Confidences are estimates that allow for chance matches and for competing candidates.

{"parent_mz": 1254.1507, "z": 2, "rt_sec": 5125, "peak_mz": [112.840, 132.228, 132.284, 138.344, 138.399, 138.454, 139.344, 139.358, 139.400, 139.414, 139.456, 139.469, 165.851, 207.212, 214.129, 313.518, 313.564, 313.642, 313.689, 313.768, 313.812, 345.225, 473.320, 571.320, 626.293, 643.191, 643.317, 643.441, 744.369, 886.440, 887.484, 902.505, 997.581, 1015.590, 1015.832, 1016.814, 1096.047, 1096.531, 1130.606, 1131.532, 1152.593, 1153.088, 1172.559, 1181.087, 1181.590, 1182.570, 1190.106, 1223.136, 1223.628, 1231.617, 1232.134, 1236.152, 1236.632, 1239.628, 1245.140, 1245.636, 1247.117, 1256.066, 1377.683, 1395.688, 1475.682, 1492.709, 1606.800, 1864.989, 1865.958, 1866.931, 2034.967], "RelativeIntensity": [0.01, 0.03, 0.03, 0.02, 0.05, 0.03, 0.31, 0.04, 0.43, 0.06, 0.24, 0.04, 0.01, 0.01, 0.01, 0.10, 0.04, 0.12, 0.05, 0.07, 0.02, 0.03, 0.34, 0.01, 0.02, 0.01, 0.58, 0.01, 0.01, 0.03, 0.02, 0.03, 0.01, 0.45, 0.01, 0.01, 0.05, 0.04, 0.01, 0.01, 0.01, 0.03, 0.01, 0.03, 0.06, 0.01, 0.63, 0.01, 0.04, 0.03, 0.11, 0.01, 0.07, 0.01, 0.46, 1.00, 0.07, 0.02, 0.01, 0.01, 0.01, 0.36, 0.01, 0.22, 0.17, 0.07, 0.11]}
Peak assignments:
214.129: b2
473.320: y4
571.320: y5-NH3
626.293: b7-NH3
643.317: b7
744.369: b8
886.440: b10
902.505: y8
997.581: y9-H2O
1015.590: y9
1096.047: b22²⁺
1130.606: y10
1131.532: b13
1152.593: b23²⁺
1153.088: b23²⁺ isotope
1172.559: b24-NH3²⁺
1181.087: b24²⁺
1181.590: b24²⁺ isotope
1245.140: parent-H2O²⁺
1245.636: parent-NH3²⁺
1377.683: b15
1475.682: b16-NH3
1492.709: b16
1864.989: y18
2034.967: b21
Putative IDs:
- RGTGGVDTAATGSVFDISNLDRLGK [99%]
Mods: none
Molecular formula: C105H175N33O38
Calculated mass: 2506.2776 Da
Mass error: +3.7 ppm
Protein match: Creatine kinase U-type, mitochondrial (Ckmt1, P30275)
Taxon: Mus musculus

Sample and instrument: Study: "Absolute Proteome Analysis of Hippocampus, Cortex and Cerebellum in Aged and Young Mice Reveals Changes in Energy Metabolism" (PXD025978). Sampled organism(s): Mus musculus. Conditions of this sample: strain: C57BL/10J; extract: SDS lysate, MED FASP LysC and trypsin digest. The digest was prepared with trypsin. Spectra were acquired by HCD fragmentation; the instrument was Q Exactive HF.